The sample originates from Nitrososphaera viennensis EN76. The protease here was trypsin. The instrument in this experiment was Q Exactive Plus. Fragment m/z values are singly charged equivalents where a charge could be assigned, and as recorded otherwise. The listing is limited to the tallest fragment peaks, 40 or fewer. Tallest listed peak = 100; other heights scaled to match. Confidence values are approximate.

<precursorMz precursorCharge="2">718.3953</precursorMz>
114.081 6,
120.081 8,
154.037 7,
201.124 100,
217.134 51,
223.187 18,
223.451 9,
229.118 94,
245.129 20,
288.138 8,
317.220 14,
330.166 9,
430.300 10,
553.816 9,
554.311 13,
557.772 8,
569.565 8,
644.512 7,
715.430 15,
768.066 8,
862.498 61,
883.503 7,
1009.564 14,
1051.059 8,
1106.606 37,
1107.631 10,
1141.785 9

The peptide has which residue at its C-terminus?
Residue: lysine (K).

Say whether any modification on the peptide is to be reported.
No, nothing to report.

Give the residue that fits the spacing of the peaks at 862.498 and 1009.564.
With a residue mass of 147.068, phenylalanine (F) matches the gap of 147.066.

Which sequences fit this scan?
#1 DLTPFFDAVIGLK	confident, 99%

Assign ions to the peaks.
317.22 (y3 +GLK) | 430.30 (y4 +I) | 715.43 (y7 +DAV) | 862.50 (y8 +F) | 1009.56 (y9 +F) | 1106.61 (y10 +P) | 553.82 (y10++) | 229.12 (b2 +DL) | 330.17 (b3 +T) | 201.12 (a2) | 217.13 (internal PF-CO) | 245.13 (internal PF) | 120.08 (immonium F)

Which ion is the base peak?
Peak at m/z 201.124, assigned a2: the first 2 residues (DL), charge 1+, minus CO.

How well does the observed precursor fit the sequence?
Theoretical m/z = 718.3952, thus error = +0.1 ppm.

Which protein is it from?
5'-deoxynucleotidase (NVIE_014010, A0A060HQ12), residues 5 to 17.